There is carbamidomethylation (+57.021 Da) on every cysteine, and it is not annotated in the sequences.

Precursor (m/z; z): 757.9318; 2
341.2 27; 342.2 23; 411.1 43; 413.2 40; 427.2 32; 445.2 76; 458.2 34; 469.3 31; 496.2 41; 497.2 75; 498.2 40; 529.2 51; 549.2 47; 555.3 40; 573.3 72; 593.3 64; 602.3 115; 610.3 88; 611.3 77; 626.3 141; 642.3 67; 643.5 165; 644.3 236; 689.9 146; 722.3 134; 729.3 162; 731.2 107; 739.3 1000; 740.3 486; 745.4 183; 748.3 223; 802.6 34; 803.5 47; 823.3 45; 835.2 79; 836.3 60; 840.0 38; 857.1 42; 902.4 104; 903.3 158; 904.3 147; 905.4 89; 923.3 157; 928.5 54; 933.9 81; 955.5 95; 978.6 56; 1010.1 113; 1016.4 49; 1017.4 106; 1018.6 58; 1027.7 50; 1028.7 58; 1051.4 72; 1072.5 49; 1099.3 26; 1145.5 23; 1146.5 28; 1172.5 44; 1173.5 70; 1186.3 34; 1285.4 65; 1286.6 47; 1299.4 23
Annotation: none
Proposed peptides: no reliable match
Measured neutral mass: 1513.849 Da

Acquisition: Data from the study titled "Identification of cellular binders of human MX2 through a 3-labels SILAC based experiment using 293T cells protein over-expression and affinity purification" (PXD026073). Source organism: Homo sapiens. Sample details: strain: 293T; material: cell lysate; extract: streptavidin affinity purification. The enzyme used for digestion was trypsin. The peptides were measured on LTQ Orbitrap Velos. Fragment masses are of low resolution, good to about 0.5 m/z.